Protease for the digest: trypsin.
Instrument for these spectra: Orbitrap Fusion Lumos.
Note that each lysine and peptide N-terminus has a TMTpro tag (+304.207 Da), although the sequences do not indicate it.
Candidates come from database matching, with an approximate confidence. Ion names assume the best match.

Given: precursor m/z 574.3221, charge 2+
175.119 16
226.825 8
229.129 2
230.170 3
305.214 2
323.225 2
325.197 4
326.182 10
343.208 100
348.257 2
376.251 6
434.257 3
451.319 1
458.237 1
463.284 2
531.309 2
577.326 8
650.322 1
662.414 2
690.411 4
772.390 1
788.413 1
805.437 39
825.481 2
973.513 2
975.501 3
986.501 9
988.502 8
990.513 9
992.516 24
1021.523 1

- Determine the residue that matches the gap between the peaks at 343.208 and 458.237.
  The residue mass of aspartate (D) is 115.027, which matches the gap of 115.029.

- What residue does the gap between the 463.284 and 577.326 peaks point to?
  Spacing 114.042 -> asparagine (N), residue mass 114.043.

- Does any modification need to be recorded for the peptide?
  No modifications to list.

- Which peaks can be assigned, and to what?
  175.12 -> y1 +R | 343.21 -> y3 +PA | 458.24 -> y4 +D | 772.39 -> y7 +SNI | 376.25 -> b1 +A | 463.28 -> b2 +S | 577.33 -> b3 +N | 690.41 -> b4 +I | 805.44 -> b5 +D | 229.13 -> y2-17 | 325.20 -> y3-18 | 326.18 -> y3-17 | 788.41 -> b5-17 | 348.26 -> a1 | 662.41 -> a4 | 305.21 -> intact tag

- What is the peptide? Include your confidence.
  ASNIDPAR - 99%